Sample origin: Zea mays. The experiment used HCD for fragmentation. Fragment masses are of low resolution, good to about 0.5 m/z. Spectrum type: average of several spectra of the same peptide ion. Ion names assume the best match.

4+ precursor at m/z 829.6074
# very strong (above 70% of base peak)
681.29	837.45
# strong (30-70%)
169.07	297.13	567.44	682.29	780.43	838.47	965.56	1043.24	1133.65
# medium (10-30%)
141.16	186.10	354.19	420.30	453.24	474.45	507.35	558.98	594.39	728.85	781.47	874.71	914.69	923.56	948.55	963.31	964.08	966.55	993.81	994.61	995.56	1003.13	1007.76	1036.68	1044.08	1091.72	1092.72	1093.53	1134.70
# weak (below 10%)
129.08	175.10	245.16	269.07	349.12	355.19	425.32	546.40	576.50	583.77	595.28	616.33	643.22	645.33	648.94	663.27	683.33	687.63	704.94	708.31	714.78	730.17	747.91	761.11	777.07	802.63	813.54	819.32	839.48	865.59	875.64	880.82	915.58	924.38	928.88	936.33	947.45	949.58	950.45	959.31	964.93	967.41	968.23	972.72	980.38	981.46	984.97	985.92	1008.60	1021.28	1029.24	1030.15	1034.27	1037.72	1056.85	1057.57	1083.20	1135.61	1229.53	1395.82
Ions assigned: y4 420.30, y5 507.35, y12++ 567.44, y6 594.39, y6 isotope 595.28, y7 or b19+++ 681.29, y8 780.43, y8 isotope 781.47, y9 837.45, y9 isotope 838.47, b18-H3PO4++ 923.56, b17++ 928.88, y10-H2O 947.45, y10-NH3 948.55, y10-NH3 isotope 949.58, y10 965.56, y10 isotope 966.55, b20-H3PO4++ 1007.76, y11 1036.68, y11 isotope 1037.72, b21-H3PO4++ 1043.24, b22-H3PO4++ 1091.72, y12 1133.65, y12 isotope 1134.70, b12-H3PO4 1229.53
Leading candidate: TNS(+79.97)QGHGHGHPHPS(+79.97)PPASPAAPAQGVSSSASSR (tentative, 40%) / T(+79.97)NSQGHGHGHPHPS(+79.97)PPASPAAPAQGVSSSASSR (speculative, 30%) / TNSQGHGHGHPHPS(+79.97)PPAS(+79.97)PAAPAQGVSSSASSR (speculative, 15%) / TNS(+79.97)QGHGHGHPHPSPPAS(+79.97)PAAPAQGVSSSASSR (speculative, 5%)
These differ only in where the modification sits.